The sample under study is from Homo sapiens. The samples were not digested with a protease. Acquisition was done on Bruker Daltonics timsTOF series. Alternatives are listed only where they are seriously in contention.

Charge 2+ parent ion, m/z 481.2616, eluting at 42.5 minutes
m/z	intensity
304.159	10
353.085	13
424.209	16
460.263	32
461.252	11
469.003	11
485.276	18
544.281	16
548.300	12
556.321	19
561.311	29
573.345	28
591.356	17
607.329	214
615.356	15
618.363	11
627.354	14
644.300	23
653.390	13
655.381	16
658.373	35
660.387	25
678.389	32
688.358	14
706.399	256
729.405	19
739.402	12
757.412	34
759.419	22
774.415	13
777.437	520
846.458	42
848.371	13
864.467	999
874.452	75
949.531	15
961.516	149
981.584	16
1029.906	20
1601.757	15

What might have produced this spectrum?
PSAVFRVW
P(correct): 99%
Could also be: none close

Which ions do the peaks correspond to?
864.467 [y7], 777.437 [y6], 706.399 [y5], 607.329 [y4], 961.516 [parent], 846.458 [y7-H2O], 658.373 [b6], 460.263 [y3], 304.159 [y2]

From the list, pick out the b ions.
b6.

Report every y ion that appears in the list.
y2, y3, y4, y5, y6 and y7.